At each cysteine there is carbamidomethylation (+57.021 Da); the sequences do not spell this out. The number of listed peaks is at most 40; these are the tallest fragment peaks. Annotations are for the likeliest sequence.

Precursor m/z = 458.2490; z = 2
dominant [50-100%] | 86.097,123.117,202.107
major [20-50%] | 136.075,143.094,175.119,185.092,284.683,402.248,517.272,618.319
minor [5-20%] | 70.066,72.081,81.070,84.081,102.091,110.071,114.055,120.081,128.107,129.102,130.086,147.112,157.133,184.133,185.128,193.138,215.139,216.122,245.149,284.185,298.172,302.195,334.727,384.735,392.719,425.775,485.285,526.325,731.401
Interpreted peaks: y1 +R = 175.119, y3 +VQ = 402.248, y4 +D = 517.272, y5 +T = 618.319, y6 +L = 731.401, b1 +[Acetyl]-A = 114.055, b2 +A = 185.092, b3 +L = 298.172, y7-H2O++ = 392.719, imm V = 72.081, imm L/I = 86.097
Ranking:
1. [Acetyl]-AALTDVQR (99%)
Mods: acetylation on the N-terminus | Intensity explained: 36% | Bond coverage: 6 of 7 | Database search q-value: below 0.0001 | Source protein: Dynactin subunit 3 (Dctn3, Q9Z0Y1) | Order not shown by the fragments: V6-Q7

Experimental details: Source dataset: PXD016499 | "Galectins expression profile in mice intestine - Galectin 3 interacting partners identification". The sample derives from Mus musculus. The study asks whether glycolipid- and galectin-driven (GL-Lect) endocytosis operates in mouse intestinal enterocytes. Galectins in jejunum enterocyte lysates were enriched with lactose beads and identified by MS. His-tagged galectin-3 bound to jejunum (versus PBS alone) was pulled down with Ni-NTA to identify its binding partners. The sample: strain: C57BL/6; material: jejunum enterocytes. The digest was prepared with trypsin. Fragmentation mode: HCD.